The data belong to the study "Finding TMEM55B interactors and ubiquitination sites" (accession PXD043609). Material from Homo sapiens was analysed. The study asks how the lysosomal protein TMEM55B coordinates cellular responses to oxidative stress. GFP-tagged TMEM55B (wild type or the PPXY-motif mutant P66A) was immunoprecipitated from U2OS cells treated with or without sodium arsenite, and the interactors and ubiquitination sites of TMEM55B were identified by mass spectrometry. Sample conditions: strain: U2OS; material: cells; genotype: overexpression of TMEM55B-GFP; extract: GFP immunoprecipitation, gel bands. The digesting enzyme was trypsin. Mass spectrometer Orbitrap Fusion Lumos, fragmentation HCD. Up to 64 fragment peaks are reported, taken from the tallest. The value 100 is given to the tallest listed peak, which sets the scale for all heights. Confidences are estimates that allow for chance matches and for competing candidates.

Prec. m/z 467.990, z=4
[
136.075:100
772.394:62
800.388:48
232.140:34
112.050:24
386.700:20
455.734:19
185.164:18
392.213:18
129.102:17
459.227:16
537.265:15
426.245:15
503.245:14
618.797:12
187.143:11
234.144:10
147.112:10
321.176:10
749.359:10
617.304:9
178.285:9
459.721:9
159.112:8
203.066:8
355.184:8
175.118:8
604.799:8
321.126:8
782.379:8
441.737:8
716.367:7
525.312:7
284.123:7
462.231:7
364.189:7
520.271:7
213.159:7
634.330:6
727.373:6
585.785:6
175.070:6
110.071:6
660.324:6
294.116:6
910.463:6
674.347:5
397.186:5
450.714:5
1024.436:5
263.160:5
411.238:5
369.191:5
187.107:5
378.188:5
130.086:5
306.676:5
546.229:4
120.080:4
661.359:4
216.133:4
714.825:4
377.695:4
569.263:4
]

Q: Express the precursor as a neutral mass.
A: 1867.931 Da. Working: subtract the proton mass 1.00728 from the m/z, then multiply by 4.

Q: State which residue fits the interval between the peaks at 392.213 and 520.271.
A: The spacing of 128.058 matches glutamine (Q), whose residue mass is 128.059.

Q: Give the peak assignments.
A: 110.071 (H immonium), 129.102 (y(1)-H2O), 130.086 (y(1)-NH3), 136.075 (Y immonium), 147.112 (y(1)), 185.164 (a(2)), 213.159 (b(2)), 216.133 (y(2)-H2O), 234.144 (y(2)), 321.176 (y(3)), 392.213 (y(4)), 455.734 (b(8)^2), 503.245 (y(5)-NH3), 520.271 (y(5)), 537.265 (b(9)^2), 618.797 (b(10)^2), 910.463 (b(8))

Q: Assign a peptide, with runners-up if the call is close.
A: VITKDDTHYYIQASSK
Confidence in the match: near certain
Other candidates: -

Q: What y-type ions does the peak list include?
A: y1, y2, y3, y4 and y5.

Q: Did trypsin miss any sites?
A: Number missed: 1, directly after K4.

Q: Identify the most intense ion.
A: The m/z 136.075 peak is Y immonium, meaning the immonium ion of tyrosine.

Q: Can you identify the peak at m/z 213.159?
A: It is b(2) at m/z 213.159: the first 2 residues (VI), charge 1+.